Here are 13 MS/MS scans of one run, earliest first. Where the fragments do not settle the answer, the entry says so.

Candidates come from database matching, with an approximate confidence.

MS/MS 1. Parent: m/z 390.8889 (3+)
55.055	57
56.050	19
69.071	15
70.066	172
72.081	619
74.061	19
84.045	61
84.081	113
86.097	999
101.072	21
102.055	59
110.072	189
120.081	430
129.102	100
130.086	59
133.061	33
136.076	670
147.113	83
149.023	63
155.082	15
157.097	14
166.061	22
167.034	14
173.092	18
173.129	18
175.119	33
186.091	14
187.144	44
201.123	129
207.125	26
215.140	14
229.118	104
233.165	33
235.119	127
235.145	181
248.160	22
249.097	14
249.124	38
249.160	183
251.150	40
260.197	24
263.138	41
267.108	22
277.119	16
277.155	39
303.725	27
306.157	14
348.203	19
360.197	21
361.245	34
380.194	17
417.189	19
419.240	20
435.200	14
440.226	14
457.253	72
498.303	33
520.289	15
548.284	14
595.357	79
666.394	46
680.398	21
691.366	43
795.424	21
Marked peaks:
147.113	y1
74.061	y1++
248.160	y2
361.245	y3
498.303	y4
595.357	y5
666.394	y6
277.155	b2
129.102	y1-H2O
130.086	y1-NH3
249.160	a2
187.144	LT-CO internal
201.123	VE-CO internal
207.125	PH-CO internal
215.140	LT internal
229.118	VE internal
235.119	PH internal
235.145	YV-CO internal
251.150	HL internal
263.138	YV internal
306.157	APH internal
348.203	PHL internal
419.240	APHL internal
435.200	EAPH internal
70.066	immonium P
72.081	immonium V
84.045	immonium E-H2O
84.081	immonium K-NH3
86.097	immonium L/I
102.055	immonium E
110.072	immonium H
136.076	immonium Y
Likeliest peptide: LYVEAPHLTK
Confidence: 0.99
Calculated mass: 1169.6445 Da
Cleavages seen: 7 of 9
Protein: ATPase component (YhaQ) (R53137_KAKDMLNK_01394, A0ABN9Z328)
Protein positions: 225-234

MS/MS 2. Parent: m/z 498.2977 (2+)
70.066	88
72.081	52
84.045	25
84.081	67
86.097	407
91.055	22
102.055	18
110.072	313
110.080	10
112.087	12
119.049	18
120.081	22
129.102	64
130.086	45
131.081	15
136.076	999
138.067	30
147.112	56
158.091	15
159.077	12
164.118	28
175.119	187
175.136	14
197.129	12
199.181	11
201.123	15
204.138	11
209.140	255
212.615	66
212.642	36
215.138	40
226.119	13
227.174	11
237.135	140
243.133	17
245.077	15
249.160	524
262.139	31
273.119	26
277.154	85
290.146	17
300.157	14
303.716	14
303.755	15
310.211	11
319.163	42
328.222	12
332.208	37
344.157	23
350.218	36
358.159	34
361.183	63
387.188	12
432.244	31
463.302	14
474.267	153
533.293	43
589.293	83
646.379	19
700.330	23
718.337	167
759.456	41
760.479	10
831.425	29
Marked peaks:
147.112	y1
262.139	y2
319.163	y3
432.244	y4
533.293	y5
646.379	y6
759.456	y7
237.135	b2
350.218	b3
463.302	b4
129.102	y1-H2O
130.086	y1-NH3
332.208	b3-H2O
209.140	a2
310.211	LIT-H2O internal
328.222	LIT internal
387.188	TLGD internal
72.081	immonium V
84.081	immonium K-NH3
86.097	immonium L/I
110.072	immonium H
Likeliest peptide: HVLITLGDK
Confidence: 0.99
Calculated mass: 994.5811 Da
Cleavages seen: 7 of 8
Protein: Ribokinase (rbsK, A0A3F3H2J9)
Protein positions: 219-227
Probably co-isolated: YLEDLADR/2 at m/z 497.74, with y1 175.119, b2 277.154, y2 290.146, y3 361.183, y4 474.267, y5 589.293, y6 718.337, y7 831.425

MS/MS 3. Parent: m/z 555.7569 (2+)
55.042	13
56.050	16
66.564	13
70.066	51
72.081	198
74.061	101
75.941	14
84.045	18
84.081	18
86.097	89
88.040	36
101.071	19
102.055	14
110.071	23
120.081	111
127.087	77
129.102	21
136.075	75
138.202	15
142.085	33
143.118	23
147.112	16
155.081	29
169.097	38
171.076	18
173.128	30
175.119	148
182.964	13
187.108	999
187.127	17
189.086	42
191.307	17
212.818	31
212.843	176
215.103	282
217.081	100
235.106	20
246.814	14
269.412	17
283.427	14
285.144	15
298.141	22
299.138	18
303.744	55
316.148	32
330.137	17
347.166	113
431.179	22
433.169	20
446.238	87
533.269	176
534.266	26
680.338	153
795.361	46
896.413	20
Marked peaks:
175.119	y1
347.166	y3
446.238	y4
533.269	y5
680.338	y6
795.361	y7
896.413	y8
215.103	b2
316.148	b3
431.179	b4
330.137	y3-NH3
298.141	b3-H2O
88.040	a1
187.108	a2
189.086	TD-CO internal
217.081	TD internal
235.106	FS internal
72.081	immonium V
74.061	immonium T
120.081	immonium F
Likeliest peptide: DVTDFSVGDR
Confidence: 0.99
Calculated mass: 1109.4989 Da
Cleavages seen: 7 of 9

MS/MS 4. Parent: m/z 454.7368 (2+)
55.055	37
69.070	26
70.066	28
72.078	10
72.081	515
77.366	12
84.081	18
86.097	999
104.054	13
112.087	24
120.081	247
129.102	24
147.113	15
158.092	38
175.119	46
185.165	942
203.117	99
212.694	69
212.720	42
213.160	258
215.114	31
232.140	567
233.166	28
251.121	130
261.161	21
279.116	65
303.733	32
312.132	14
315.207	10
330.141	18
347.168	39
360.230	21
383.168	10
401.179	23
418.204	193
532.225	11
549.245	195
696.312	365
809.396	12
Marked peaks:
175.119	y1
232.140	y2
347.168	y3
418.204	y4
549.245	y5
696.312	y6
809.396	y7
213.160	b2
360.230	b3
158.092	y1-NH3
215.114	y2-NH3
330.141	y3-NH3
401.179	y4-NH3
185.165	a2
233.166	IF-CO internal
251.121	FM-CO internal
261.161	IF internal
279.116	FM internal
72.081	immonium V
86.097	immonium L/I
104.054	immonium M
112.087	immonium R-NH3
120.081	immonium F
Likeliest peptide: VIFMADGR
Confidence: 0.99
Calculated mass: 907.4586 Da
Cleavages seen: 7 of 7

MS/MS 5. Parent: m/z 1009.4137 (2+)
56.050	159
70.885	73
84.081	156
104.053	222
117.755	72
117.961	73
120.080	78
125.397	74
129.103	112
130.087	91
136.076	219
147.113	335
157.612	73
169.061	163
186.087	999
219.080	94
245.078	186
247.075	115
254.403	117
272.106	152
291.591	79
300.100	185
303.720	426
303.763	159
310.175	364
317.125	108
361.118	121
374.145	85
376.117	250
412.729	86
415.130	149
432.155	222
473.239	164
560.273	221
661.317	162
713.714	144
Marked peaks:
147.113	y1
310.175	y2
473.239	y3
560.273	y4
661.317	y5
186.087	b2
317.125	b3
432.155	b4
129.103	y1-H2O
130.087	y1-NH3
169.061	b2-NH3
300.100	b3-NH3
415.130	b4-NH3
219.080	AM[Oxidation] internal
245.078	DE internal
247.075	MD internal
361.118	NMD internal
376.117	MDE internal
84.081	immonium K-NH3
104.053	immonium M
120.080	immonium F
136.076	immonium Y
Likeliest peptide: ANMDEFAM[Oxidation]GGSTETSYYK
Confidence: 0.90
Calculated mass: 2016.8081 Da
Cleavages seen: 8 of 17
Protein: Glutamyl-tRNA(Gln) amidotransferase subunit A (gatA, A0ABM9MRG3)
Protein positions: 121-138

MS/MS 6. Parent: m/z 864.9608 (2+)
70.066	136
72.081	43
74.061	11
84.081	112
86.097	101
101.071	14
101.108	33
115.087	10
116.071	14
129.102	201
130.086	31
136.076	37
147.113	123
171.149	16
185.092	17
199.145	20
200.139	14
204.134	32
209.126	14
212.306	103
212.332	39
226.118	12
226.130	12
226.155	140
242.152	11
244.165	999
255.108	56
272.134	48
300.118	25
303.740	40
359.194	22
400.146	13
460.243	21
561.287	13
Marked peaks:
147.113	y1
244.165	y2
359.194	y3
460.243	y4
561.287	y5
272.134	b2
129.102	y1-H2O
130.086	y1-NH3
226.155	y2-H2O
255.108	b2-NH3
242.152	IQ internal
70.066	immonium P
74.061	immonium T
84.081	immonium K-NH3
86.097	immonium L/I
101.071	immonium Q
101.108	immonium K
Likeliest peptide: DRPGLSSTIQLTTDPK
Confidence: 0.90
Calculated mass: 1727.9054 Da
Cleavages seen: 6 of 15
Protein: Homoserine dehydrogenase (FTRO_0021040, A0A3F3H1L4)
Protein positions: 49-64

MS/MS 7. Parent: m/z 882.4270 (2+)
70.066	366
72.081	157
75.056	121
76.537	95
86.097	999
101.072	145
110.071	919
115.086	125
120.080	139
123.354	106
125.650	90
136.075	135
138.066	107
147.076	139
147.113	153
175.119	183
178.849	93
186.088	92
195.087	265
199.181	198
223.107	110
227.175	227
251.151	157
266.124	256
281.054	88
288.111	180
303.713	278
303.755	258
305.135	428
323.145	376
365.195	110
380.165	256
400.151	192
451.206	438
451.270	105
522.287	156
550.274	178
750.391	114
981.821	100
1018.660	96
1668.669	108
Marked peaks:
175.119	y1
750.391	y7
186.088	b2
323.145	b3
380.165	b4
451.206	b5
550.274	b6
305.135	b3-H2O
195.087	HG internal
266.124	QH internal
365.195	HGAV internal
72.081	immonium V
86.097	immonium L/I
101.072	immonium Q
110.071	immonium H
120.080	immonium F
Likeliest peptide: GQHGAVTTFDFGNGLSR
Confidence: 0.90
Calculated mass: 1762.8387 Da
Cleavages seen: 7 of 16

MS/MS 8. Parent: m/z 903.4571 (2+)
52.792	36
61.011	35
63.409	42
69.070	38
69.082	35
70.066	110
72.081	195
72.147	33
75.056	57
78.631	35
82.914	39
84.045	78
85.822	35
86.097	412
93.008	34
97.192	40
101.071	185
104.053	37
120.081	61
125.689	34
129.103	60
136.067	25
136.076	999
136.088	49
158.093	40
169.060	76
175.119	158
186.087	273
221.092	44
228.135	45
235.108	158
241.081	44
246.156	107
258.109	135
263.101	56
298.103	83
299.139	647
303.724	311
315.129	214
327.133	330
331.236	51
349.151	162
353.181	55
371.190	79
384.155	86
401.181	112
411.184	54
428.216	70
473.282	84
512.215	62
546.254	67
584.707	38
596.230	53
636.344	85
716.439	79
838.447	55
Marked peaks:
175.119	y1
246.156	y2
473.282	y4
636.344	y5
838.447	y7
327.133	b2
384.155	b3
512.215	b4
158.093	y1-NH3
299.139	a2
186.087	GQ internal
221.092	YG internal
228.135	NL internal
258.109	QE internal
315.129	GQE internal
349.151	YGQ internal
353.181	QEL-H2O internal
371.190	QEL internal
428.216	GQEL internal
84.045	immonium E-H2O
86.097	immonium L/I
101.071	immonium Q
136.076	immonium Y
Likeliest peptide: YYGQELITTTYNLAR
Confidence: 0.99
Calculated mass: 1804.8996 Da
Cleavages seen: 8 of 14
Protein: site-specific DNA-methyltransferase (adenine-specific) (R53137_KAKDMLNK_01137, A0ABN9YXN4)
Protein positions: 243-257

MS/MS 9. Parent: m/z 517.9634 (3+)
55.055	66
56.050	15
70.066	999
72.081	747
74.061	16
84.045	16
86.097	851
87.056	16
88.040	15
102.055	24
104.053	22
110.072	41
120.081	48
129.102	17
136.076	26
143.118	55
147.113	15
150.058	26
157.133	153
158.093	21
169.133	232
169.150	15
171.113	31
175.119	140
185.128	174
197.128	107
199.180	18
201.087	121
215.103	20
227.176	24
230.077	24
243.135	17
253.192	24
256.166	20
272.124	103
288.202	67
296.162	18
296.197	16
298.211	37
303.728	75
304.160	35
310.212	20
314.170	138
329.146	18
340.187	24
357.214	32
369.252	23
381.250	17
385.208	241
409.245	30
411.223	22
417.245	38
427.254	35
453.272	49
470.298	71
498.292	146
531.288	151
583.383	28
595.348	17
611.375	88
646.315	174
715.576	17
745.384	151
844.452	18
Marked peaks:
175.119	y1
304.160	y2
417.245	y3
531.288	y4
646.315	y5
745.384	y6
844.452	y7
185.128	b2
314.170	b3
385.208	b4
498.292	b5
611.375	b6
158.093	y1-NH3
296.162	b3-H2O
157.133	a2
357.214	a4
470.298	a5
583.383	a6
169.133	PV-CO internal
197.128	PV internal
199.180	IL-CO internal
201.087	AE internal
215.103	VD internal
227.176	IL internal
230.077	DN internal
243.135	LE internal
272.124	AEA internal
296.197	PVV internal
298.211	AIL internal
310.212	LPV internal
329.146	VDN internal
411.223	PVVD internal
427.254	EAIL internal
70.066	immonium P
72.081	immonium V
84.045	immonium E-H2O
86.097	immonium L/I
87.056	immonium N
88.040	immonium D
102.055	immonium E
Likeliest peptide: LAEAILPVVDNLER
Confidence: 0.99
Calculated mass: 1550.8668 Da
Cleavages seen: 12 of 13
Protein: Protein GrpE (grpE, A0ABM9MM34)
Protein positions: 97-110

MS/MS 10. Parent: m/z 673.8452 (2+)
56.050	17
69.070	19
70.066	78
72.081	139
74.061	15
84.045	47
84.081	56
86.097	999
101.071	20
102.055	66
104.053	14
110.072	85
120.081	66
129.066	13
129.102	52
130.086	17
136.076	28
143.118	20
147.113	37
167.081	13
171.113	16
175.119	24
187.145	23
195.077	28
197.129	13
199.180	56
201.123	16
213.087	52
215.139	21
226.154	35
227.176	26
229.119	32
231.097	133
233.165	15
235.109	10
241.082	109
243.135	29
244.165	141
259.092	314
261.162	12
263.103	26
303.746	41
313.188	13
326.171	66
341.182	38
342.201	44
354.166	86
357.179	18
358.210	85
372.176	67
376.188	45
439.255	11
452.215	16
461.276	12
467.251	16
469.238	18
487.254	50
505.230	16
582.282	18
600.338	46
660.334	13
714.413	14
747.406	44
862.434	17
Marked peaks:
147.113	y1
244.165	y2
358.210	y3
487.254	y4
600.338	y5
747.406	y6
862.434	y7
259.092	b2
372.176	b3
129.102	y1-H2O
130.086	y1-NH3
226.154	y2-H2O
341.182	y3-NH3
469.238	y4-H2O
241.082	b2-H2O
354.166	b3-H2O
467.251	b4-H2O
582.282	b5-H2O
102.055	a1
231.097	a2
199.180	IL-CO internal
201.123	LD-CO internal
215.139	EI-CO internal
227.176	IL internal
229.119	LD internal
233.165	FL-CO internal
235.109	DF-CO internal
243.135	EI internal
261.162	FL internal
263.103	DF internal
342.201	ILD internal
357.179	LEN internal
376.188	LDF internal
505.230	DFLE internal
70.066	immonium P
84.045	immonium E-H2O
84.081	immonium K-NH3
86.097	immonium L/I
120.081	immonium F
Likeliest peptide: EEILDFLENPK
Confidence: 0.99
Calculated mass: 1345.6765 Da
Cleavages seen: 9 of 10

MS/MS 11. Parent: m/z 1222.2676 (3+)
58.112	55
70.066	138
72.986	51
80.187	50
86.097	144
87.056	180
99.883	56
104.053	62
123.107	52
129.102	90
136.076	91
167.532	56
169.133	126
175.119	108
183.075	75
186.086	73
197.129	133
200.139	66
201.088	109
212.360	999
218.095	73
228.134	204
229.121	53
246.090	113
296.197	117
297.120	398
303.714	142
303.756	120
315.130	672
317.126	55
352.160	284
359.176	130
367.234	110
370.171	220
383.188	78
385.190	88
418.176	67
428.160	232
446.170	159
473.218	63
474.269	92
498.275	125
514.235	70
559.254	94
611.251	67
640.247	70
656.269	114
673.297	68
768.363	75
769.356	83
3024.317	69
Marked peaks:
175.119	y1
474.269	y4
201.088	b2
315.130	b3
446.170	b4
559.254	b5
673.297	b6
229.121	y4-NH3++
183.075	b2-H2O
297.120	b3-H2O
428.160	b4-H2O
656.269	b6-NH3
769.356	b7-NH3
418.176	a4
296.197	PVV internal
317.126	ANM internal
359.176	NML internal
367.234	PVVA internal
473.218	NMLN internal
498.275	PVVAM internal
70.066	immonium P
86.097	immonium L/I
87.056	immonium N
104.053	immonium M
Likeliest peptide: EANMLNIPVVAMIDTNADPDDVDVKIPANDDAIR
Confidence: 0.60

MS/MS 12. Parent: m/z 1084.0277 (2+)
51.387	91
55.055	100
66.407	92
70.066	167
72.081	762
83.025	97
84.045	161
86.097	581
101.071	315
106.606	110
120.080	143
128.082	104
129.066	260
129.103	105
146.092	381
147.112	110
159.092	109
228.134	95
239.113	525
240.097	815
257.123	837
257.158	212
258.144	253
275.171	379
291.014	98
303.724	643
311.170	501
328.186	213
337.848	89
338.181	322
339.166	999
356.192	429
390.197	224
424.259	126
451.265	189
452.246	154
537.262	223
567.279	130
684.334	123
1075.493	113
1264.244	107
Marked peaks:
147.112	y1
275.171	y2
390.197	y3
537.262	y4
684.334	y5
257.123	b2
356.192	b3
129.103	y1-H2O
257.158	y2-H2O
258.144	y2-NH3
239.113	b2-H2O
240.097	b2-NH3
338.181	b3-H2O
339.166	b3-NH3
451.265	b4-H2O
452.246	b4-NH3
567.279	b5-NH3
101.071	a1
228.134	QV internal
328.186	VID internal
72.081	immonium V
84.045	immonium Q-NH3
86.097	immonium L/I
120.080	immonium F
159.092	immonium W
Likeliest peptide: QQVIDLNDSAVNWFFDQK
Confidence: 0.90
Calculated mass: 2166.0382 Da
Cleavages seen: 7 of 17
Protein: Pore-forming protein (R53137_KAKDMLNK_00152, A0ABN9YJT5)
Protein positions: 81-98

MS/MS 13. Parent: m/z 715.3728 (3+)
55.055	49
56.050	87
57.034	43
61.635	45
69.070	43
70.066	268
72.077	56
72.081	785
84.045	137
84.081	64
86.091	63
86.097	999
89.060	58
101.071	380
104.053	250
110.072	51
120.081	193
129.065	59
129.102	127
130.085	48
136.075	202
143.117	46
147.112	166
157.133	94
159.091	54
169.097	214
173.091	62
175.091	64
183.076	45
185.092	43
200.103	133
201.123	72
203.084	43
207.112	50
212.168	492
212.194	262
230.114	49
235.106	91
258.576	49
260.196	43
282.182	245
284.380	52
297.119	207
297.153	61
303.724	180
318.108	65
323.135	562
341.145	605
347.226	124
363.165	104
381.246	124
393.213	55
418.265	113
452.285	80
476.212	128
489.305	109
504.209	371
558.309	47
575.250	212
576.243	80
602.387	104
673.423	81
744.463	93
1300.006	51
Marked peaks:
147.112	y1
260.196	y2
347.226	y3
418.265	y4
489.305	y5
602.387	y6
673.423	y7
744.463	y8
341.145	b3
504.209	b4
575.250	b5
129.102	y1-H2O
130.085	y1-NH3
201.123	y4-NH3++
323.135	b3-H2O
84.045	a1
185.092	a2
476.212	a4
169.097	PA internal
175.091	AM-CO internal
200.103	AQ internal
203.084	AM internal
207.112	YA-CO internal
230.114	TQ internal
235.106	YA internal
282.182	PAI internal
363.165	QYA internal
452.285	PAIVA internal
70.066	immonium P
72.081	immonium V
84.081	immonium K-NH3
86.097	immonium L/I
101.071	immonium Q
104.053	immonium M
136.075	immonium Y
Likeliest peptide: [Gln->pyro-Glu]-QTQYAQPAIVAMDAALAASLK
Confidence: 0.99
Calculated mass: 2143.0983 Da
Cleavages seen: 11 of 20

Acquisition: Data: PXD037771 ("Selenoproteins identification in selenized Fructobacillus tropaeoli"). Species of origin: Fructobacillus tropaeoli. Enzyme: trypsin. Instrument and fragmentation method: Q Exactive HF, HCD.